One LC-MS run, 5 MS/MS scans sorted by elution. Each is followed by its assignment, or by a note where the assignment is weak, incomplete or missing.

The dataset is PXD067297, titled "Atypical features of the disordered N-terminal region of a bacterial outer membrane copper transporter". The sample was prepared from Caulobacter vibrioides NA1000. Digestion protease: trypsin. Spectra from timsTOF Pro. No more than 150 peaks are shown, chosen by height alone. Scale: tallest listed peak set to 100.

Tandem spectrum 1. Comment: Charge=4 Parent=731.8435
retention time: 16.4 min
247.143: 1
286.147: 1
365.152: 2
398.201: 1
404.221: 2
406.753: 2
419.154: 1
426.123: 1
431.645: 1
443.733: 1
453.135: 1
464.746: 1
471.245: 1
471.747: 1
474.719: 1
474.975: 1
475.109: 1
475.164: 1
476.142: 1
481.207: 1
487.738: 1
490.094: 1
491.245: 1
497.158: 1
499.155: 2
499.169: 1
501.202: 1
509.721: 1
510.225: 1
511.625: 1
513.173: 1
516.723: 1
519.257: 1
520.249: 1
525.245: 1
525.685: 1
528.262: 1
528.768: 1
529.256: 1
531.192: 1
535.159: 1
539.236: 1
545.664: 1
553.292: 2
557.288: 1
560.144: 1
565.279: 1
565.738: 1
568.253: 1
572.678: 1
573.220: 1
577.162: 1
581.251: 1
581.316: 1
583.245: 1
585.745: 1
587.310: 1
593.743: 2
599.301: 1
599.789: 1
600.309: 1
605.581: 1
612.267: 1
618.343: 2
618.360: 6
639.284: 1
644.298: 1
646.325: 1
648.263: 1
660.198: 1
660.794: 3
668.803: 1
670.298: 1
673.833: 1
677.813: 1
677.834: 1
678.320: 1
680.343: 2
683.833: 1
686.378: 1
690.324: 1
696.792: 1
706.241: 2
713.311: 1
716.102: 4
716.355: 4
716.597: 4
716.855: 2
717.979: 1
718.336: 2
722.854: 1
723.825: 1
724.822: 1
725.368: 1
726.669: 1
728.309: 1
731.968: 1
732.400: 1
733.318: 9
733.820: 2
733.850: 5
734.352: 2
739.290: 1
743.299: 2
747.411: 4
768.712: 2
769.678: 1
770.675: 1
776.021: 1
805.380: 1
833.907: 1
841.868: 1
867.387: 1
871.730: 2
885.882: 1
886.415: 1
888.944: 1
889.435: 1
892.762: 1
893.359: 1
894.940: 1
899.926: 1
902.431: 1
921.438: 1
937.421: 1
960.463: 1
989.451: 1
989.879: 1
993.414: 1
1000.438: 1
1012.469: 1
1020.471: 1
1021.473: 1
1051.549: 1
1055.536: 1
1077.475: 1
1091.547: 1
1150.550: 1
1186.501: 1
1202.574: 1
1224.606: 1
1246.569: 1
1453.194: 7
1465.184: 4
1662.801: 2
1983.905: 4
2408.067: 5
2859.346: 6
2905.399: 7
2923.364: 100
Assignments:
ion	m/z
y6+	618.360
b23+	2408.067
b19+	1983.905
y7+	747.411
y4+	404.221
y3-NH3+	286.147
y10+	1055.536
y12++	599.301
y9++	471.245
y10++ isotope	528.768
y10-H2O++	519.257
y10++	528.262
y9++ isotope	471.747
b20-NH3++	1012.469
b17++	899.926
b10++	565.279
b21+++	726.669
b22+++	769.678
Possible identities: {"SM(+15.99)NNVGRPTRPEAAN(+0.98)DAANGHETLTGAR": "35%", "SM(+15.99)N(+0.98)NVGRPTRPEAANDAANGHETLTGAR": "10%", "SM(+15.99)NN(+0.98)VGRPTRPEAANDAANGHETLTGAR": "5%", "SM(+15.99)NNVGRPTRPEAANDAAN(+0.98)GHETLTGAR": "5%", "none of these": "45%"}
The peaks do not settle the modification site.

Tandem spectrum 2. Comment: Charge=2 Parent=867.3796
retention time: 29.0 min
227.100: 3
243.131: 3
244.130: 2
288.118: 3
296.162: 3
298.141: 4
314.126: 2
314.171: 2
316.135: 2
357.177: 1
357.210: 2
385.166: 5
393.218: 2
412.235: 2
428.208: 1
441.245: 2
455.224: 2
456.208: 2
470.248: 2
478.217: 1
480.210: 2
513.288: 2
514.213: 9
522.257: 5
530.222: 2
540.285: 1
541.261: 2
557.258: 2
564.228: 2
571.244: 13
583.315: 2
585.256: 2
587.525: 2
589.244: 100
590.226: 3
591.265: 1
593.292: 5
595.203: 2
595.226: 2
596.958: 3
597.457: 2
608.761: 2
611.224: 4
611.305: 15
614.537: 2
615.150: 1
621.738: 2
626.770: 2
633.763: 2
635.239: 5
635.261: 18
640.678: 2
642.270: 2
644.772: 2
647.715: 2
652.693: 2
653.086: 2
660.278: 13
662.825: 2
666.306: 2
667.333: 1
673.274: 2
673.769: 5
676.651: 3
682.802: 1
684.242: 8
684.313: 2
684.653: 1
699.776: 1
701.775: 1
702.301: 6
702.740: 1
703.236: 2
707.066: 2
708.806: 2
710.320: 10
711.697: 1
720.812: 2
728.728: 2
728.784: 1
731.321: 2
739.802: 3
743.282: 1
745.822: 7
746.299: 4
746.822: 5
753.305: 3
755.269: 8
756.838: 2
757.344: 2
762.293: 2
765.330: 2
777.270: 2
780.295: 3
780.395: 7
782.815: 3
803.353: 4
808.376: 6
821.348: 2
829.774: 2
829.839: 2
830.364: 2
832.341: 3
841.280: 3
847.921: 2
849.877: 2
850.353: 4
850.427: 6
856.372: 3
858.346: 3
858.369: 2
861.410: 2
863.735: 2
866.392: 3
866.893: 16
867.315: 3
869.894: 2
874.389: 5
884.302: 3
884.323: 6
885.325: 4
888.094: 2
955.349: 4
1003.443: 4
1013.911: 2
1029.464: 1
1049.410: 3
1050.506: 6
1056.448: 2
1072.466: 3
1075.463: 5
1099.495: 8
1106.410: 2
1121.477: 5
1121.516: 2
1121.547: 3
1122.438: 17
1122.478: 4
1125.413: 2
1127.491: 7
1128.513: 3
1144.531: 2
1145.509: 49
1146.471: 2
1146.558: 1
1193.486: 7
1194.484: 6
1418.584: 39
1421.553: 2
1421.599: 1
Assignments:
ion	m/z
y6+	589.244
b12+	1145.509
b6+	635.261
y7+	660.278
y6-H2O+	571.244
int(PESAE)	514.213
y12+	1099.495
b12-H2O+	1127.491
b9+	874.389
int(APE)	298.141
b10+	1003.443
b8+	803.353
int(ESA)	288.118
b2+	243.131
b9-H2O+	856.372
b3-H2O+	296.162
y7-H2O+	642.270
y8+	731.321
b4-H2O+	393.218
b11-H2O+	1056.448
precursor-H2O++	858.369
b5+	564.228
b3+	314.171
Possible identities: {"ELAPEAPAAEAAPESAEG, carrying an aluminium ion in place of three protons (+23.958 Da) at an undetermined site": "40%", "none of these": "60%"}

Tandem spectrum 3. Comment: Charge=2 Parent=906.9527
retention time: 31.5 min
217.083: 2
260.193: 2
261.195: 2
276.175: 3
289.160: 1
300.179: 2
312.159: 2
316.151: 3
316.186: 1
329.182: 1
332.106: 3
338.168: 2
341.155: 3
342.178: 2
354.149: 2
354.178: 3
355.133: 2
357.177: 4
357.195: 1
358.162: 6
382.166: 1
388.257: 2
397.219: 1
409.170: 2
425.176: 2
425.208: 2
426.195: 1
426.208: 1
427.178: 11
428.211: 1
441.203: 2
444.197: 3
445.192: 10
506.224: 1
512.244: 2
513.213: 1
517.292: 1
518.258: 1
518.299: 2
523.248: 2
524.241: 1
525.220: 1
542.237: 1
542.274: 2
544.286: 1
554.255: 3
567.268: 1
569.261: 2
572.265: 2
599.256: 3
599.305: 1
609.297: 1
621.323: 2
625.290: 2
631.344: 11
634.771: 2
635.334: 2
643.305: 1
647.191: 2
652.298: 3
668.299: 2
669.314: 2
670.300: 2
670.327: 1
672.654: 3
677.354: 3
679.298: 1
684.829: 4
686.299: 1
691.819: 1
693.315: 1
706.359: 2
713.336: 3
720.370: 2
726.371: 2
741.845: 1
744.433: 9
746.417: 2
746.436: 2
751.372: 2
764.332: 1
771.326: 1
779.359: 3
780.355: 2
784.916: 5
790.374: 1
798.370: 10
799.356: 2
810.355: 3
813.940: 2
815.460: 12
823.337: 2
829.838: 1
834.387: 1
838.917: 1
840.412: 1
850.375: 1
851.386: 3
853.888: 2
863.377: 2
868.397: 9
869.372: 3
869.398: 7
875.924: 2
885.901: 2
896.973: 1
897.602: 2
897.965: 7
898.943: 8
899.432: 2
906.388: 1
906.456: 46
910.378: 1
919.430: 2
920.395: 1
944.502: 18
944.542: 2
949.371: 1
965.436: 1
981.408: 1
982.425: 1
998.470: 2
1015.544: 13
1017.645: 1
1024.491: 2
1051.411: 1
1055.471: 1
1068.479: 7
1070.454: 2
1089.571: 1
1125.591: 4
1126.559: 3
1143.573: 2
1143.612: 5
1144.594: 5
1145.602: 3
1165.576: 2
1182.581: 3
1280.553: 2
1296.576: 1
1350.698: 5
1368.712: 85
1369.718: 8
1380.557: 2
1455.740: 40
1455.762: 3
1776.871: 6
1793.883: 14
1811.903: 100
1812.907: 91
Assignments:
ion	m/z
precursor+	1812.907
y12+	1368.712
y13+	1455.740
y8+	944.502
y9+	1015.544
y7+	815.460
b4-H2O+	427.178
y5+	631.344
b7+	798.370
b4+	445.192
y6+	744.433
y12+ isotope	1369.718
precursor-H2O++	897.965
b3+	358.162
y14++	784.916
y10+	1143.612
y12-H2O+	1350.698
int(LNE)	357.177
y10-H2O+	1125.591
int(PQQ)	354.178
b8-H2O+	851.386
int(PQQAE)	554.255
b11+	1182.581
int(DIS)	316.151
y10-NH3+	1126.559
b6-H2O+	652.298
int(PQQAEA)	625.290
y3+	388.257
a2+	217.083
y2+	260.193
b6+	670.300
b5-H2O+	524.241
b9-NH3+	981.408
y4+	517.292
b5-NH3+	525.220
int(EALN)	428.211
b5+	542.237
Possible identities: {"Q(+0.98)DISPQQAEALNEQLK": "99%"}

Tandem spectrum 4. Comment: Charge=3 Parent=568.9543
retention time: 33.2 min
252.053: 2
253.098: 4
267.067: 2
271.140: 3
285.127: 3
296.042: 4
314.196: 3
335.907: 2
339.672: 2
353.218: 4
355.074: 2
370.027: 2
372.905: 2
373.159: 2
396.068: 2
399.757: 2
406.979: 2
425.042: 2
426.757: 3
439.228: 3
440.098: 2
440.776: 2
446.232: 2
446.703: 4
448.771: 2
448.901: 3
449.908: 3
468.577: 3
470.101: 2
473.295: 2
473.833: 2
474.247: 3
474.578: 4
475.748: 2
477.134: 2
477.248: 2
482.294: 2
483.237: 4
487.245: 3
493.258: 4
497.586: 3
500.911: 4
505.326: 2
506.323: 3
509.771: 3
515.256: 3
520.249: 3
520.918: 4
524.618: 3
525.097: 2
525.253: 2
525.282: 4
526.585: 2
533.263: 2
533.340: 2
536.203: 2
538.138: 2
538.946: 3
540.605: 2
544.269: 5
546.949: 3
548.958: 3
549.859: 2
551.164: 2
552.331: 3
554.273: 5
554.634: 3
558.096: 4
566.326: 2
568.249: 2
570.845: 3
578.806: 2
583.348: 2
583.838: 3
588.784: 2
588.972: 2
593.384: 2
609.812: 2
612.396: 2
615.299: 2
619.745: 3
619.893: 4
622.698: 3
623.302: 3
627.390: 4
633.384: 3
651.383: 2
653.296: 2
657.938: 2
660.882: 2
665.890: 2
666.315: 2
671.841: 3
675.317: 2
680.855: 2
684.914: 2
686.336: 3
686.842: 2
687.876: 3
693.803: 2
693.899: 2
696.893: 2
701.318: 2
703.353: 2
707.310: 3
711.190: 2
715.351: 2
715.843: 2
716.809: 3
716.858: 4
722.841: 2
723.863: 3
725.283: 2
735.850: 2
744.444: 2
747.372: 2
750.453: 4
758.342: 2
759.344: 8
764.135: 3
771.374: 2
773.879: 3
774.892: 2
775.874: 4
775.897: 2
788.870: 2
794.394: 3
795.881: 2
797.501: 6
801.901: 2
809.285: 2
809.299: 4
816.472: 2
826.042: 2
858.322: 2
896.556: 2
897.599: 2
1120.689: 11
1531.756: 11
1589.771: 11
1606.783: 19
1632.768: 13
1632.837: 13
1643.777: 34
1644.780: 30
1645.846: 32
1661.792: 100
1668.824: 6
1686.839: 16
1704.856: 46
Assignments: nothing assigned
Possible identities: no peptide assigned

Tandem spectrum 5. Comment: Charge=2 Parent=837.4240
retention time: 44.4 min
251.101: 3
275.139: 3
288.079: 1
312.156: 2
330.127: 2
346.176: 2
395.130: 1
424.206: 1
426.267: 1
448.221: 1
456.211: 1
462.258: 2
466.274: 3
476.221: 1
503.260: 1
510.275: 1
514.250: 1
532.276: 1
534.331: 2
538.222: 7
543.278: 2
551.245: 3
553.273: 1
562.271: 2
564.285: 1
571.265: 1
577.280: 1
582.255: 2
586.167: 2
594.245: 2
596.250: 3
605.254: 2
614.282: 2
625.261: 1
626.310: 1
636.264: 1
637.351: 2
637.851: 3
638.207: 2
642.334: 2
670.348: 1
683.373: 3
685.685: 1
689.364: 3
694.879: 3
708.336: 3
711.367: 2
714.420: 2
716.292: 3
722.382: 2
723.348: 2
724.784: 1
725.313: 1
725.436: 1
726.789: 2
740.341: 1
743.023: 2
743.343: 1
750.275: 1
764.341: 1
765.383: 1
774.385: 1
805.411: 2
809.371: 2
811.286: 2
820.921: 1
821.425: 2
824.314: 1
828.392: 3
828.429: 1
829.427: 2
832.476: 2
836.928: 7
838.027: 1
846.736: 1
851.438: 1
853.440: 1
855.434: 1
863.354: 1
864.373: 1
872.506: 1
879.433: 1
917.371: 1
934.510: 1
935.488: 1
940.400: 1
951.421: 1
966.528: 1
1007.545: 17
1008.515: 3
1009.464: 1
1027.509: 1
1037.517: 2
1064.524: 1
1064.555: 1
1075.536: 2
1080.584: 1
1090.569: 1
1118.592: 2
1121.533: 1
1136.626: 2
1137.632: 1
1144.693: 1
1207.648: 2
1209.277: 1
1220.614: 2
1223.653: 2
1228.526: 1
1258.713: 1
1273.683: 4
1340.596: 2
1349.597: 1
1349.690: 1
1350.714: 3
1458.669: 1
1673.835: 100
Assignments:
ion	m/z
b5+	538.222
y11+	1273.683
b7+	708.336
y11++ isotope	637.851
y10-H2O+	1118.592
y11++	637.351
y10+	1136.626
y13++	722.382
y4+	462.258
b8+	821.425
precursor-H2O++	828.429
y7+	853.440
b9+	934.510
y10+ isotope	1137.632
y5+	577.280
y6+	740.341
b3+	288.079
y8+	966.528
Possible identities: {"DN(+0.98)GLHGLIIYDDLSK": "70%", "none of these": "30%"}